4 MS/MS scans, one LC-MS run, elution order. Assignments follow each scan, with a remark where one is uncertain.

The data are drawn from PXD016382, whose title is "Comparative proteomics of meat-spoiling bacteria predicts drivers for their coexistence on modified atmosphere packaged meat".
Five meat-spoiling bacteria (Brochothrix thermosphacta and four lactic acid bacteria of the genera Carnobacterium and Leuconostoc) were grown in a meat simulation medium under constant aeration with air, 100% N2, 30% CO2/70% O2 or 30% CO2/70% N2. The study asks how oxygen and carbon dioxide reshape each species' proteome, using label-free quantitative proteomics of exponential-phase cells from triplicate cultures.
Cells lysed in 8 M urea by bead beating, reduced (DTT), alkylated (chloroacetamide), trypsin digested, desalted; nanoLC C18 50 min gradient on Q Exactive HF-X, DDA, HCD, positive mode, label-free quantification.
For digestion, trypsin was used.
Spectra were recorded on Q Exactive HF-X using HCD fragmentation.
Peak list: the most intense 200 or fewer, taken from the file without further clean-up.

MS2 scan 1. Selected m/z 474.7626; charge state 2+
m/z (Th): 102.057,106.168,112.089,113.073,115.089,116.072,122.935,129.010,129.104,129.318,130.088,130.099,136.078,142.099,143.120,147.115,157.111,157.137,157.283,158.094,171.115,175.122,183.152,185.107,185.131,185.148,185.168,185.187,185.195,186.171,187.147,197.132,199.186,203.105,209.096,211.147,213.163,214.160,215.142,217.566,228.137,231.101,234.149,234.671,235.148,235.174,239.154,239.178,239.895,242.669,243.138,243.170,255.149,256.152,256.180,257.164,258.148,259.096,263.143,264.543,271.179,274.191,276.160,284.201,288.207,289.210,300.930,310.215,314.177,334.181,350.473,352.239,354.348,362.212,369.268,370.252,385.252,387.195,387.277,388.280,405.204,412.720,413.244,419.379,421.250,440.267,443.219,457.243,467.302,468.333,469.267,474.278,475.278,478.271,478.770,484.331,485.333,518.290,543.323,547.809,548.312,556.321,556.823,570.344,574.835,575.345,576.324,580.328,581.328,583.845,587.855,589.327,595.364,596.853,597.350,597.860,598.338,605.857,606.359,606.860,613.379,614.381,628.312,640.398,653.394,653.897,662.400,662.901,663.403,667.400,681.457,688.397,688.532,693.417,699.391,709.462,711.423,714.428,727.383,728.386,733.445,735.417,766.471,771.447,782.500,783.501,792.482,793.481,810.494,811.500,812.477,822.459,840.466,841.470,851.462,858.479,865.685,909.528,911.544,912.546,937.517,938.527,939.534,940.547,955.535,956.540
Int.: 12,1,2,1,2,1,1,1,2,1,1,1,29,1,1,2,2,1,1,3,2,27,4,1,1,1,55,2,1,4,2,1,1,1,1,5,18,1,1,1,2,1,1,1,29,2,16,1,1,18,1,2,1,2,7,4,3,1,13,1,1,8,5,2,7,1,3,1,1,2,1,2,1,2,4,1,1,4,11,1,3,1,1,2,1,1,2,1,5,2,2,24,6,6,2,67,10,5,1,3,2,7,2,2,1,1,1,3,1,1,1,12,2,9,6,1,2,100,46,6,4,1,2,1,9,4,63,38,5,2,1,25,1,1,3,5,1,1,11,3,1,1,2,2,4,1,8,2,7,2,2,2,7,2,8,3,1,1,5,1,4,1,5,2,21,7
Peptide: TKEALEEK as its M+1 isotope (favoured)
Assigned peaks: 147.12: y1 | 276.16: y2 | 405.20: y3 | 518.29: y4 | 589.33: y5 | 543.32: b5 | 129.10: y1-H2O | 130.09: y1-NH3 | 258.15: y2-H2O | 387.20: y3-H2O | 102.06: imm. E

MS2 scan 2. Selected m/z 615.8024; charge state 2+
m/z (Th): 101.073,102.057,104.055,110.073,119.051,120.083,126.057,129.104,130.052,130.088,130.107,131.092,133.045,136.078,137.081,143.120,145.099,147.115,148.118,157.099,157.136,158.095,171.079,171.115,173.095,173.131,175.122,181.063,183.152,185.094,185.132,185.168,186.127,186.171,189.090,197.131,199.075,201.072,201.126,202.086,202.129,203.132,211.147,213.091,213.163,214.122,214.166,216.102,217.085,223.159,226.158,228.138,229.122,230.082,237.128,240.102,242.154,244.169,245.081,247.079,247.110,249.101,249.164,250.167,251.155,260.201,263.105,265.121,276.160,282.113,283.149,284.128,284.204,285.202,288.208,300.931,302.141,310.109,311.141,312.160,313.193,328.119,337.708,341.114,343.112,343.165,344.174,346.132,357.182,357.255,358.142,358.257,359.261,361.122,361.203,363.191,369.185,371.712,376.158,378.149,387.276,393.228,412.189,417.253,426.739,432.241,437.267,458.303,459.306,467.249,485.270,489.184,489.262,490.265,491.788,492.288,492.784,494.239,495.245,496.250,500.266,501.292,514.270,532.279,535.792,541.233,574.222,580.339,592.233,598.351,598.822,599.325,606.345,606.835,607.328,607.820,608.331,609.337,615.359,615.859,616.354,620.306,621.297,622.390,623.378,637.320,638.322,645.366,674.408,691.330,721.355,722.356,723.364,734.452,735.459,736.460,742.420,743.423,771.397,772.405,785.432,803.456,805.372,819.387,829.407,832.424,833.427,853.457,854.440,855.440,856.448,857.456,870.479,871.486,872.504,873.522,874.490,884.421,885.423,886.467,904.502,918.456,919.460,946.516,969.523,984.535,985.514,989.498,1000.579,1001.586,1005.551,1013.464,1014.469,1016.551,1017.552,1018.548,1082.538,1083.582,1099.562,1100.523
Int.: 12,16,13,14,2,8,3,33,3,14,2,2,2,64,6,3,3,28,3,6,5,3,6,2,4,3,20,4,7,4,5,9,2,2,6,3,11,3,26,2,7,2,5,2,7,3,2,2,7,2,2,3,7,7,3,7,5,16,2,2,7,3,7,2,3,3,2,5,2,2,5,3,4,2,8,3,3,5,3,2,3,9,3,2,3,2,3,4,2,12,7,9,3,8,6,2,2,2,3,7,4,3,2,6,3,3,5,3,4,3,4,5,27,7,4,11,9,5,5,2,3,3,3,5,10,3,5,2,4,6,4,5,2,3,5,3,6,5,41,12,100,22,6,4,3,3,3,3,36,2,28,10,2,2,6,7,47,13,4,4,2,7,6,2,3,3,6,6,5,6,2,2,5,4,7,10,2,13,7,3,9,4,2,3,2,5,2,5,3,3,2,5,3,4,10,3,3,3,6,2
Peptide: MN[Deamidated]NQPLDELR (probable)
Stretches of unproven order: none
Assigned peaks: 175.12: y1 | 288.21: y2 | 417.25: y3 | 532.28: y4 | 645.37: y5 | 742.42: y6 | 371.71: y6++ | 870.48: y7 | 1099.56: y9 | 247.08: b2 | 361.12: b3 | 489.18: b4 | 158.10: y1-NH3 | 514.27: y4-H2O | 853.46: y7-NH3 | 426.74: y7-H2O++ | 343.11: b3-H2O | 101.07: imm. Q | 102.06: imm. E | 104.06: imm. M | 743.42: y6 isotope | 871.49: y7 isotope

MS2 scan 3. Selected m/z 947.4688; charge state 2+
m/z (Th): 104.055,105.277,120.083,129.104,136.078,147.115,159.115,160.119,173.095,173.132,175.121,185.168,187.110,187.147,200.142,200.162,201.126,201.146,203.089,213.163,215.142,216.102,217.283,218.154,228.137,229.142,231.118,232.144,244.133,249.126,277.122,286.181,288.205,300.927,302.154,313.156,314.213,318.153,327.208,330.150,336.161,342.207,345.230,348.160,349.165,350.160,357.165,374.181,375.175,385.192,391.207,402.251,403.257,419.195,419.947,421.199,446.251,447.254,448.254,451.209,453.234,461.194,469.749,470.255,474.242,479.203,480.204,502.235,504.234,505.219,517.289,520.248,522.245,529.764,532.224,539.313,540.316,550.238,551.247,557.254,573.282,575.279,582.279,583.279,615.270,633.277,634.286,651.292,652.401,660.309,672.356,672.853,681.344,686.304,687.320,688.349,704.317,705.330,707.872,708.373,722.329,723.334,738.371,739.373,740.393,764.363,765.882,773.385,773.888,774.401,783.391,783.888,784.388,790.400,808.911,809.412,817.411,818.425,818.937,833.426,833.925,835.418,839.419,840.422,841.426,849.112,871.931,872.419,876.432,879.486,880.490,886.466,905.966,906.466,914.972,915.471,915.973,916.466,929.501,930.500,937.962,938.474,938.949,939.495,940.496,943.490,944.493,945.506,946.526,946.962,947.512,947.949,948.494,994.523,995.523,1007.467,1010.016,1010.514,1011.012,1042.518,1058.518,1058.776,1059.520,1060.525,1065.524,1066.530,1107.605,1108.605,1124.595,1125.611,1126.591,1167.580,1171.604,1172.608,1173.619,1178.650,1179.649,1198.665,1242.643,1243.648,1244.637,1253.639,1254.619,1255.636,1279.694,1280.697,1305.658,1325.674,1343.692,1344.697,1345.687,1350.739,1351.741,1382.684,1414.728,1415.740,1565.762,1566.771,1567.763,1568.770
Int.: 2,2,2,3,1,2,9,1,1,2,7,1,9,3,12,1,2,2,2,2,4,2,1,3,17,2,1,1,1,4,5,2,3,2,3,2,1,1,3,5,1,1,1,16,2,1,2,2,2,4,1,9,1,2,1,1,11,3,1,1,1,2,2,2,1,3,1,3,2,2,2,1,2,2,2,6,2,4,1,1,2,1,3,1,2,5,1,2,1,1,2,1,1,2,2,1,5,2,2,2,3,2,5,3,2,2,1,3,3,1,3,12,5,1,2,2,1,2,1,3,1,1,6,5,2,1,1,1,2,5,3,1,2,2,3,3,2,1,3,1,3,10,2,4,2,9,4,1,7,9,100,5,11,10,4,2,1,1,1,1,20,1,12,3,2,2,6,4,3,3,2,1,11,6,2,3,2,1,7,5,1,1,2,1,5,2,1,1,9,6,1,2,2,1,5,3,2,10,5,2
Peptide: EFAMATALN[Deamidated]GM[Oxidation]SLHGGLR as its M+1 isotope (probable)
Stretches of unproven order: E1-F2, M11-S12
Assigned peaks: 175.12: y1 | 288.21: y2 | 345.23: y3 | 402.25: y4 | 539.31: y5 | 652.40: y6 | 886.47: y8 | 943.49: y9 | 1058.52: y10 | 529.76: y10++ | 1171.60: y11 | 1242.64: y12 | 1343.69: y13 | 672.36: y13++ | 1414.73: y14 | 707.87: y14++ | 773.39: y15++ | 808.91: y16++ | 277.12: b2 | 348.16: b3 | 479.20: b4 | 550.24: b5 | 651.29: b6 | 722.33: b7 | 835.42: b8 | 1007.47: b10 | 879.49: y9-CH4SO | 994.52: y10-CH4SO | 1107.61: y11-CH4SO | 1178.65: y12-CH4SO | 1279.69: y13-CH4SO | 1325.67: y13-H2O | 1350.74: y14-CH4SO | 330.15: b3-H2O | 461.19: b4-H2O | 532.22: b5-H2O | 633.28: b6-H2O | 704.32: b7-H2O | 249.13: a2 | 451.21: a4 | 522.25: a5 | 914.97: parent-CH4SO++ | 937.96: parent-H2O++ | 946.96: parent++ | 228.14: internal GGL | 244.13: internal ATA | 286.18: internal TAL | 350.16: internal FAM | 375.18: internal AMAT | 421.20: internal FAMA | 104.06: imm. M | 120.08: imm. F | 229.14: internal GGL isotope | 349.17: b3 isotope | 403.26: y4 isotope | 480.20: b4 isotope | 540.32: y5 isotope | 672.85: y13++ isotope | 708.37: y14++ isotope | 723.33: b7 isotope | 773.89: y15++ isotope | 809.41: y16++ isotope | 880.49: y9-CH4SO isotope | 915.47: parent-CH4SO++ isotope | 915.97: parent-CH4SO++ 2nd isotope | 944.49: y9 isotope | 995.52: y10-CH4SO isotope | 1059.52: y10 isotope | 1060.53: y10 2nd isotope | 1108.61: y11-CH4SO isotope | 1172.61: y11 isotope | 1173.62: y11 2nd isotope | 1179.65: y12-CH4SO isotope | 1243.65: y12 isotope | 1280.70: y13-CH4SO isotope | 1344.70: y13 isotope | 1351.74: y14-CH4SO isotope | 1415.74: y14 isotope

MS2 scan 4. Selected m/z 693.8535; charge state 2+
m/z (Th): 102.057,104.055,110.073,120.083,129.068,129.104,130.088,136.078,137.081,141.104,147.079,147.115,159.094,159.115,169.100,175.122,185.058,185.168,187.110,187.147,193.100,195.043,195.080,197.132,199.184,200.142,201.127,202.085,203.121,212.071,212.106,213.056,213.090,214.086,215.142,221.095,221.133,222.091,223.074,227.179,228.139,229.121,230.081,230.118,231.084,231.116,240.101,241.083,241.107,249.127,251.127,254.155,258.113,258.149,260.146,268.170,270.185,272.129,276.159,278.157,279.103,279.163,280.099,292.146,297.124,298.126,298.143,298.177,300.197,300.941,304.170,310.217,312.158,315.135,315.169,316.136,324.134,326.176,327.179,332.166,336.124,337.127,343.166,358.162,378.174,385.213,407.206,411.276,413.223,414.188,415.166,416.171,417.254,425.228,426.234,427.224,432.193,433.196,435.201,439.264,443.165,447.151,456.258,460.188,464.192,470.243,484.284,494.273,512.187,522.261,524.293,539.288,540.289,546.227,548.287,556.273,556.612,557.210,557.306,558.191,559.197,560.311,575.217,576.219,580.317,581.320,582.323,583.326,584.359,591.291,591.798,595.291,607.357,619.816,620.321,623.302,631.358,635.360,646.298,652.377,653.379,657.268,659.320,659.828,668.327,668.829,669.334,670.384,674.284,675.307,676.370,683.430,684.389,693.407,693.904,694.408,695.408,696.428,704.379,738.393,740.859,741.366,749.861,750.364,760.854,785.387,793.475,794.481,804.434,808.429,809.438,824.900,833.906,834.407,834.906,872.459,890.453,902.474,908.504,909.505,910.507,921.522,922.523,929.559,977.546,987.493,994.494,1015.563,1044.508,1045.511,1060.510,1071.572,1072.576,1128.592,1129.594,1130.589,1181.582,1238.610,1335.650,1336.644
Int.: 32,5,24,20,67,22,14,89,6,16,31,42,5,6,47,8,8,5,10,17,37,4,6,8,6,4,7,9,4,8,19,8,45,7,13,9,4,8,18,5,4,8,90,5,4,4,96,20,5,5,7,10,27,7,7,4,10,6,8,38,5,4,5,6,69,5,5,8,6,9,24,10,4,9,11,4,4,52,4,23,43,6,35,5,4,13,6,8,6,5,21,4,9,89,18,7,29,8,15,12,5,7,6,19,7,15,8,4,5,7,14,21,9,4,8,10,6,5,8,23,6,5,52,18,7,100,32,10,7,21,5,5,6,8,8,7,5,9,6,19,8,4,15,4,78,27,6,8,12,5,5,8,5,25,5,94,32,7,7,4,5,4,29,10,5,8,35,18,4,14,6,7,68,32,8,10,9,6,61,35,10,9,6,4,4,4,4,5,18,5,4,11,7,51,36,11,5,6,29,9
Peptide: EQGYDVIGVFMK as its M+1 isotope (secure)
Stretches of unproven order: E1-Q2, V6-I7
Assigned peaks: 147.12: y1 | 278.16: y2 | 425.23: y3 | 524.29: y4 | 581.32: y5 | 793.48: y7 | 908.50: y8 | 1071.57: y9 | 1128.59: y10 | 258.11: b2 | 315.14: b3 | 129.10: y1-H2O | 130.09: y1-NH3 | 260.15: y2-H2O | 240.10: b2-H2O | 241.08: b2-NH3 | 297.12: b3-H2O | 460.19: b4-H2O | 575.22: b5-H2O | 674.28: b6-H2O | 102.06: a1 | 230.12: a2 | 270.19: internal VIG | 304.17: internal GVF | 336.12: internal GYD | 378.17: internal YDV | 385.21: internal DVIG | 417.25: internal IGVF | 104.06: imm. M | 120.08: imm. F | 136.08: imm. Y | 137.08: imm. Y isotope | 241.11: b2-H2O isotope | 279.16: y2 isotope | 298.13: b3-H2O isotope | 316.14: b3 isotope | 337.13: internal GYD isotope | 426.23: y3 isotope | 576.22: b5-H2O isotope | 582.32: y5 isotope | 583.33: y5 2nd isotope | 794.48: y7 isotope | 909.51: y8 isotope | 910.51: y8 2nd isotope | 1072.58: y9 isotope | 1129.59: y10 isotope | 1130.59: y10 2nd isotope